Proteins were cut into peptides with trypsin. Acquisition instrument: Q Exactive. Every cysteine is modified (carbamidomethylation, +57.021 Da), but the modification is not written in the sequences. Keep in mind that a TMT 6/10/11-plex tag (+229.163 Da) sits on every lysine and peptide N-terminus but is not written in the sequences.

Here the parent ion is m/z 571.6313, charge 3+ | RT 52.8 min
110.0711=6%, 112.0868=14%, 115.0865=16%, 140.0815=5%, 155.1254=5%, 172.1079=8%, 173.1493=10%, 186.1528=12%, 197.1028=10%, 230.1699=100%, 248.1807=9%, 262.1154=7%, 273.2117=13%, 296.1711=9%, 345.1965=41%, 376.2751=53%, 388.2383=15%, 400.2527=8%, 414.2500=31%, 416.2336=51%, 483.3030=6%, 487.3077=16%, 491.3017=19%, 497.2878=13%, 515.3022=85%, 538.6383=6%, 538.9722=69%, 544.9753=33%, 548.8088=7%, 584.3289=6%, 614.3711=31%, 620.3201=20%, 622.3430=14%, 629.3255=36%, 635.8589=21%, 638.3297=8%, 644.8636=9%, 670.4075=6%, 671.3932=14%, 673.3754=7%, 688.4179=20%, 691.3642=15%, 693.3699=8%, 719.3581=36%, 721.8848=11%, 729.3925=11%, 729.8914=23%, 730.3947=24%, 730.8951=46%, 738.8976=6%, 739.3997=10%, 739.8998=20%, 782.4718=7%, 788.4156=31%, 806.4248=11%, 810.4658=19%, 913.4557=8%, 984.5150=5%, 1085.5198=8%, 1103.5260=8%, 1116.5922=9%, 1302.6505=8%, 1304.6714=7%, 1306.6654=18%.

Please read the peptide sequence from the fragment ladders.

From precursor m/z 571.6313 and charge 3+, the neutral mass comes to 1711.872 Da.

y ions read from the C-terminal end; the starting point is water plus a proton (19.018):
y1 376.2751: +357.2573 = K(+229.16)
y2 491.3017: +115.0266 = D
y3 622.3430: +131.0413 = M
Mass difference, last y ion to MH+: 1090.54 = a stretch of undetermined residues

b series from the N-terminal end, starting value H+ (1.007):
b1 345.1965: +344.1892 = D with the terminal +229.16
b2 416.2336: +71.0371 = A
b3 515.3022: +99.0686 = V
b4 614.3711: +99.0689 = V
b5 671.3932: +57.0221 = G

Given the precursor mass, the b ion at 671.3932 and the y ion at 622.3430 break bonds that are 420.15 apart: a stretch of undetermined residues

These steps get as far as DAVVG<gap 420.15>MDK, leaving the gaps open.

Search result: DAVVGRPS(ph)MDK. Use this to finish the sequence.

The gap of 420.15 is RPS(ph), calculated 420.152.
Peptide mass: 1711.873 Da (calculated).

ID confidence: confident, 99%
Peak labels:
mz,ion
112.0868,immonium R-NH3
230.1699,cleaved tag
345.1965,b1
376.2751,y1
388.2383,a2
414.2500,b6^2
416.2336,b2
487.3077,a3
491.3017,y2
497.2878,b3-H2O
515.3022,b3
538.9722,prec-H3PO4^3
614.3711,b4
620.3201,b10-H3PO4^2
622.3430,y3
635.8589,y10-H3PO4^2
671.3932,b5
691.3642,y4-H3PO4
788.4156,y5-H3PO4
810.4658,b6-NH3